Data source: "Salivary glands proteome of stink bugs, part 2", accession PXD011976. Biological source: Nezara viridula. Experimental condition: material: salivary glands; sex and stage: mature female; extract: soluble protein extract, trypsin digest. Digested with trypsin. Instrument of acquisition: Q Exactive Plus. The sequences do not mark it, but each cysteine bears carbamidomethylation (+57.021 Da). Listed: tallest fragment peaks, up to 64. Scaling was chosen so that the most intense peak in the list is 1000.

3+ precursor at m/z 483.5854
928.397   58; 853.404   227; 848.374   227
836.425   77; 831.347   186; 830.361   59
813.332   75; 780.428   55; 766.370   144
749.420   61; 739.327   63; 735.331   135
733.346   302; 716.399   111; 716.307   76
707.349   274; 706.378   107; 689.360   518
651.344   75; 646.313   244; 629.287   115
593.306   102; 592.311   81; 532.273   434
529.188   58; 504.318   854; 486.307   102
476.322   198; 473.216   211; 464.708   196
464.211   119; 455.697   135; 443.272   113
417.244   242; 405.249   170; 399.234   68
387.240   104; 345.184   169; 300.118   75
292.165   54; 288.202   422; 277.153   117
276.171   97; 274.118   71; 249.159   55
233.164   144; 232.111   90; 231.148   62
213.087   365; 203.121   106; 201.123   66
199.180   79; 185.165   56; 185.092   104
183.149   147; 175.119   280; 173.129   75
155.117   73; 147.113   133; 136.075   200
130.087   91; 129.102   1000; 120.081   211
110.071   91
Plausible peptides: {"KYLVPDSNDEIR": "99%"}
Modified residues: none; Precursor error: +2.5 ppm; Share of listed intensity explained: 53%; Bond coverage: 10 of 11; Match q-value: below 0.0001; Taxon: Nezara viridula; Residues whose order the peaks leave open: K1-Y2
Labelled peaks: [(136.075, "imm. Y"), (175.119, "y1"), (185.092, "PD-CO internal"), (213.087, "PD internal"), (249.159, "YL-CO internal"), (277.153, "YL internal"), (288.202, "y2"), (292.165, "b2"), (300.118, "PDS internal"), (387.240, "b3-H2O"), (399.234, "y3-H2O"), (405.249, "b3"), (417.244, "y3"), (464.211, "y8-H2O²⁺"), (464.708, "y8-NH3²⁺"), (473.216, "y8²⁺"), (476.322, "a4"), (486.307, "b4-H2O"), (504.318, "b4"), (529.188, "PDSND internal"), (532.273, "y4"), (629.287, "y5-NH3"), (646.313, "y5"), (716.399, "b6"), (733.346, "y6"), (830.361, "y7-H2O"), (831.347, "y7-NH3"), (848.374, "y7"), (928.397, "y8-NH3")]